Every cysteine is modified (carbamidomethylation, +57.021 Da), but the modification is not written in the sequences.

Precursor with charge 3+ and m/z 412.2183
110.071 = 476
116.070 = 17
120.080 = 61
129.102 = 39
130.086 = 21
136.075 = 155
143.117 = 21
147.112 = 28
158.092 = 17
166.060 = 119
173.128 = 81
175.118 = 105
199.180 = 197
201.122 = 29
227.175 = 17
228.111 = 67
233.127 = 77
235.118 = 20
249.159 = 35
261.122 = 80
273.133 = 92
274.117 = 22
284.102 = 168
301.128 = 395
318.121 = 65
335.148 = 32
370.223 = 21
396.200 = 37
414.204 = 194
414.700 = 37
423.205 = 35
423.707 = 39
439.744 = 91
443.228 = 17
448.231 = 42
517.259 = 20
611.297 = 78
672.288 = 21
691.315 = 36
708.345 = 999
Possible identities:
#1 LLYHPYICR (99%)
Formula: C58H87N15O13S
Error: +0.2 ppm
Matched intensity: 71%
Bond coverage: 7 of 8
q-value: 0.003
From protein: non-specific serine/threonine protein kinase (DASC09_007190, A0AAV5QFE8)
Precursor neutral mass: 1233.633 Da
Assigned peaks: 110.071 = imm. H, 136.075 = imm. Y, 158.092 = y1-NH3, 175.118 = y1, 199.180 = a2, 227.175 = b2, 233.127 = PY-CO internal, 235.118 = HP internal, 261.122 = PY internal, 273.133 = YH-CO internal, 301.128 = YH internal, 318.121 = y2-NH3, 335.148 = y2, 423.205 = y6++, 448.231 = y3, 611.297 = y4, 691.315 = y5-NH3, 708.345 = y5

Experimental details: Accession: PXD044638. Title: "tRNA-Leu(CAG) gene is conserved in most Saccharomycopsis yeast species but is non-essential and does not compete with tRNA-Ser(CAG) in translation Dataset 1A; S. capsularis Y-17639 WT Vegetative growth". The sample is from Saccharomycopsis capsularis. The protease here was trypsin. What were the spectra measured on? Q Exactive. Charge deconvolution was applied to those fragments whose charge was readable.